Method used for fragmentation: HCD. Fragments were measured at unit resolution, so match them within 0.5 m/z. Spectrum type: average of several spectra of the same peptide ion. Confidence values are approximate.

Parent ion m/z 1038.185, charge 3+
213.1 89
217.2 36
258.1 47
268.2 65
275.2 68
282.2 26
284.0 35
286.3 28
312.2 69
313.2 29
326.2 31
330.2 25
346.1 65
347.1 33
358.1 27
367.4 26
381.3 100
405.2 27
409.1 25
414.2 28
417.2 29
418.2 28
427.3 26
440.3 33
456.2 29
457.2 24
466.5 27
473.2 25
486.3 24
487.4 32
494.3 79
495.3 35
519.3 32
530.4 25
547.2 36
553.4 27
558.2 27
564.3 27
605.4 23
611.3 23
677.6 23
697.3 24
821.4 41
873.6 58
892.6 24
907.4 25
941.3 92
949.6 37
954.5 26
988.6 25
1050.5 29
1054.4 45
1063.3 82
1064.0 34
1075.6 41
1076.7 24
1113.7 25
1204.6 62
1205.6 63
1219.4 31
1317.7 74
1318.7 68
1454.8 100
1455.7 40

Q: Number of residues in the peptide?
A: It has 29 residues.

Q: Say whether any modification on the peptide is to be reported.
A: Yep: carbamidomethylation on C1.

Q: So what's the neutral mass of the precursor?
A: 3111.533 Da, calculated as (m/z − 1.00728) × 3.

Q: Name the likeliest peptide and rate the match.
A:
#1 C[+57.0215]NAAFLPDVPFPDTLHLESDLATALAASR [confident]

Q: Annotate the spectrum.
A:
873.6 y9
988.6 y10
1075.6 y11
1204.6 y12
1317.7 y13
1454.8 y14
892.6 y17²⁺
941.3 y18²⁺
275.2 b2
346.1 b3
417.2 b4
564.3 b5
258.1 b2-NH3
1063.3 y20²⁺ or b19²⁺
1076.7 y11 13C
1318.7 y13 13C
1455.7 y14 13C

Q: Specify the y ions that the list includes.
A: y9, y10, y11, y12, y13, y14, y17 and y18.

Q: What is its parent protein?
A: Glycerol-3-phosphate dehydrogenase [NAD(P)+] (gpsA, P0A6S7), residues 49 to 77.